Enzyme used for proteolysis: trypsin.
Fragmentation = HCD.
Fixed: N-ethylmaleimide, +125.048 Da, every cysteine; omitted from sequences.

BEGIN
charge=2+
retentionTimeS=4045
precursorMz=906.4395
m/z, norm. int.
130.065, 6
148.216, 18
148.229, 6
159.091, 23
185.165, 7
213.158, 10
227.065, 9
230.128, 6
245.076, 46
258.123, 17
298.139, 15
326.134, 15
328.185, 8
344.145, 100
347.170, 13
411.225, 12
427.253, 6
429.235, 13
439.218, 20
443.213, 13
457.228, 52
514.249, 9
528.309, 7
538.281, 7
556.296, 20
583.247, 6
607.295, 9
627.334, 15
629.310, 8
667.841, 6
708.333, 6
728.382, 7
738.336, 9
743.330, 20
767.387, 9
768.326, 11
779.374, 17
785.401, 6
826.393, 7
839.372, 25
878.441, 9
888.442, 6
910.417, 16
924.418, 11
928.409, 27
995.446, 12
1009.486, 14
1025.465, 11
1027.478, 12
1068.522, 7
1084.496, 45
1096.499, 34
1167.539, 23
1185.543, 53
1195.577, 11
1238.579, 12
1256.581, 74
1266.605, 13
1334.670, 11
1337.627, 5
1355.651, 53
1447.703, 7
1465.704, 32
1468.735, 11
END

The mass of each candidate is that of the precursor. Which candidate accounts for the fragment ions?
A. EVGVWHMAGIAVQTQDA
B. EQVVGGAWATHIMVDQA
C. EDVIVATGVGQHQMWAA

C (EDVIVATGVGQHQMWAA).

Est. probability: 99%
Marked peaks: 159.091 -> imm. W | 185.165 -> int VI-CO | 213.158 -> int VI | 227.065 -> b2-H2O | 230.128 -> int WA-CO | 245.076 -> b2 | 258.123 -> int WA | 326.134 -> b3-H2O | 328.185 -> int DVI | 344.145 -> b3 | 347.170 -> y3 | 427.253 -> int DVIV | 429.235 -> a4 | 439.218 -> b4-H2O | 457.228 -> b4 | 538.281 -> b5-H2O | 556.296 -> b5 | 583.247 -> int HQMW | 627.334 -> b6 | 667.841 -> b13++ | 728.382 -> b7 | 743.330 -> y6 | 767.387 -> b8-H2O | 785.401 -> b8 | 826.393 -> b15++ | 928.409 -> y8 | 1027.478 -> y9 | 1084.496 -> y10 | 1167.539 -> y11-H2O | 1185.543 -> y11 | 1238.579 -> y12-H2O | 1256.581 -> y12 | 1334.670 -> b13 | 1337.627 -> y13-H2O | 1355.651 -> y13 | 1447.703 -> b14-H2O | 1465.704 -> b14 | 1468.735 -> y14